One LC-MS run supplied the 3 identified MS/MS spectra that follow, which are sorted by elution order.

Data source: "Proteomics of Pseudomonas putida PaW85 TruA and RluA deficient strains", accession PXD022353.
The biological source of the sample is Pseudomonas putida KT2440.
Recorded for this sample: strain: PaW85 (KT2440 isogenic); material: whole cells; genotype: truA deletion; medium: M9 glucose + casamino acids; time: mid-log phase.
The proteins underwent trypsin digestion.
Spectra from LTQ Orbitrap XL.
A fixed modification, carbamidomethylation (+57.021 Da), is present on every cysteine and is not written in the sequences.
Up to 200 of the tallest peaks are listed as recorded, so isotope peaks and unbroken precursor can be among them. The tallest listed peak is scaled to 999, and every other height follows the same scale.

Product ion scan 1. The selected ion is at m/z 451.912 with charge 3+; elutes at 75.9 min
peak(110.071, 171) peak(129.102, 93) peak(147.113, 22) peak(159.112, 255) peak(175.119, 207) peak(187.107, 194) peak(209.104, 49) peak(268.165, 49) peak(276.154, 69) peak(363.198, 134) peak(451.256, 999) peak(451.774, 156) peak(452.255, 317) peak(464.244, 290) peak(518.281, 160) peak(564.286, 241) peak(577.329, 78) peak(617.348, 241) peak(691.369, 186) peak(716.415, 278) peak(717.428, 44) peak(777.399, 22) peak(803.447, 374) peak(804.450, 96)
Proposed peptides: {"AHNGAIVNLTSTR": "99%"}
Neutral mass: 1352.714 Da
Peaks accounted for: 175.119 [y1] | 363.198 [y3] | 464.244 [y4] | 577.329 [y5] | 691.369 [y6] | 209.104 [b2] | 564.286 [b6] | 777.399 [b8] | 110.071 [immonium H]
Further peaks fit a co-eluting peptide: VSVVLEEK [z=2] - 147.113 [y1] | 187.107 [b2] | 276.154 [y2] | 518.281 [y4] | 617.348 [y5] | 716.415 [y6] | 803.447 [y7]

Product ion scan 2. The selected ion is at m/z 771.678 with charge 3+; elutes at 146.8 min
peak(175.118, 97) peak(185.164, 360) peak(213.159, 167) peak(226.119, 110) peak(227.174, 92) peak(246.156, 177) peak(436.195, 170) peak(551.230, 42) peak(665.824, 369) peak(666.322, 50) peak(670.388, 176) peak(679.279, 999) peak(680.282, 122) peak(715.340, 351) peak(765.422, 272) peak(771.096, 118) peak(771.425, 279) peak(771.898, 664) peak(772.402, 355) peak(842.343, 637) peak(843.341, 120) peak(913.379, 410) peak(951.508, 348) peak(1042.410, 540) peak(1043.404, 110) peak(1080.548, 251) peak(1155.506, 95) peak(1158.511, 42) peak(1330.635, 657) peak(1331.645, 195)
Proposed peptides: {"SKNNGVDPQSMIEAYGADTCR": "90%"}
Neutral mass: 2312.012 Da
Peaks accounted for: 175.118 [y1] | 436.195 [y3] | 679.279 [y6] | 842.343 [y7] | 913.379 [y8] | 1155.506 [y10] | 715.340 [b7] | 1158.511 [b11] | 226.119 [internal PQ] | 680.282 [y6 13C] | 843.341 [y7 13C]

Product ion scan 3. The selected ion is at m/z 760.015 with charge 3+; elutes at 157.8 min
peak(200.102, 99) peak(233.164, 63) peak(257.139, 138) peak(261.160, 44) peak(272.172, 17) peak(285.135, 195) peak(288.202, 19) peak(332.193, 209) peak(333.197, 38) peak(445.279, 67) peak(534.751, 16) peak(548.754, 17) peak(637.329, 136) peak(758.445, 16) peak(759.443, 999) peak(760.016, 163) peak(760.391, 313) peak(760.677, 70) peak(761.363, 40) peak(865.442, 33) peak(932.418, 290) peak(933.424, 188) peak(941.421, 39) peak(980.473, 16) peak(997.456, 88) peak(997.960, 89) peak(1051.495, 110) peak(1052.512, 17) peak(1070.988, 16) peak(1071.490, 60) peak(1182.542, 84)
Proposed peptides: {"HFLNSVCTHMADLDYGELR": "90%"}
Neutral mass: 2277.023 Da
Peaks accounted for: 288.202 [y2] | 637.329 [y5] | 865.442 [y7] | 980.473 [y8] | 1051.495 [y9] | 1182.542 [y10] | 997.456 [y17(2+)] | 1070.988 [y18(2+)] | 285.135 [b2] | 548.754 [b9(2+)] | 932.418 [y16-17(2+)] | 941.421 [b8-18] | 257.139 [a2] | 760.016 [parent(3+)] | 233.164 [internal FL-28] | 261.160 [internal FL] | 997.960 [y17(2+) 13C]